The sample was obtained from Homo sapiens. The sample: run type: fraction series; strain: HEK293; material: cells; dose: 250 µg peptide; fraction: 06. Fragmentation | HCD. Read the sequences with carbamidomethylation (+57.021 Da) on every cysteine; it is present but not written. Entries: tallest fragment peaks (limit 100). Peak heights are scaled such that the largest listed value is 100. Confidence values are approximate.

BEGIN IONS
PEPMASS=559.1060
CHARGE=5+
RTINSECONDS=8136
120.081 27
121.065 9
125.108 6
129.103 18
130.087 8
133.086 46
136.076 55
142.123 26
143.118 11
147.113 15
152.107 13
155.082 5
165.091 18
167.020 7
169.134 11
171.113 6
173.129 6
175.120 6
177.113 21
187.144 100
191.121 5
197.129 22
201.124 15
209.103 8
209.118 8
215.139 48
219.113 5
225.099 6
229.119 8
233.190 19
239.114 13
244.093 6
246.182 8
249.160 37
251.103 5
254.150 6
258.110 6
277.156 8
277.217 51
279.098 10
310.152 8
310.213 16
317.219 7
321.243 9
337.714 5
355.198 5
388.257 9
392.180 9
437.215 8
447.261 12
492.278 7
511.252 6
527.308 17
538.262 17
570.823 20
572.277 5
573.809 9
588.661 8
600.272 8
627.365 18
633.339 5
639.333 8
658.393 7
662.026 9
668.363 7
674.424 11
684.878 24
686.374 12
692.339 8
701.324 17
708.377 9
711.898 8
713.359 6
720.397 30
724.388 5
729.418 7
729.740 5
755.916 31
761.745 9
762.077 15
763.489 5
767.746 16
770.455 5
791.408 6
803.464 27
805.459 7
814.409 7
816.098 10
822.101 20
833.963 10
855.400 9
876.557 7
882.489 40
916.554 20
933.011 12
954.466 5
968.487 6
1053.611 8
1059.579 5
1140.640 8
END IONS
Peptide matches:
  LTLYDIAHTPGVAADLSHIETKAAVKG | near certain, 99%
Mods: none
Formula: C125H203N33O39
Calculated monoisotopic mass: 2790.4916 Da
Mass error: +0.7 ppm
Matched intensity: 56%
Backbone bonds with an ion: 16 of 26
Protein: Malate dehydrogenase, mitochondrial (MDH2, P40926)
Taxon: Homo sapiens
Ions assigned:
| m/z | ion |
|---|---|
| 136.076 | imm Y |
| 143.118 | int VA-CO |
| 152.107 | y3^2 |
| 155.082 | int PG |
| 171.113 | int VA |
| 173.129 | int LS-CO |
| 187.144 | a2 |
| 197.129 | b2-H2O |
| 201.124 | int LS |
| 209.103 | int AH |
| 215.139 | b2 |
| 225.099 | int SH |
| 229.119 | int DI |
| 239.114 | int HT |
| 249.160 | int LY-CO |
| 251.103 | int YD-CO |
| 254.150 | int PGV |
| 258.110 | int AAD |
| 277.156 | int LY |
| 279.098 | int YD |
| 310.152 | int AHT |
| 310.213 | b3-H2O |
| 337.714 | y7^2 |
| 355.198 | int TPGV |
| 392.180 | int LYD |
| 437.215 | int DIAH |
| 511.252 | int PGVAAD |
| 527.308 | y10^2 |
| 570.823 | y11^2 |
| 588.661 | y18^3 |
| 627.365 | y12^2 |
| 674.424 | y7 |
| 684.878 | y13^2 |
| 720.397 | y14^2 |
| 755.916 | y15^2 |
| 767.746 | y23^3 |
| 803.464 | y8 |
| 822.101 | y24^3 |
| 833.963 | y17^2 |
| 882.489 | y18^2 |
| 916.554 | y9 |
| 933.011 | y19^2 |
| 1053.611 | y10 |
| 1140.640 | y11 |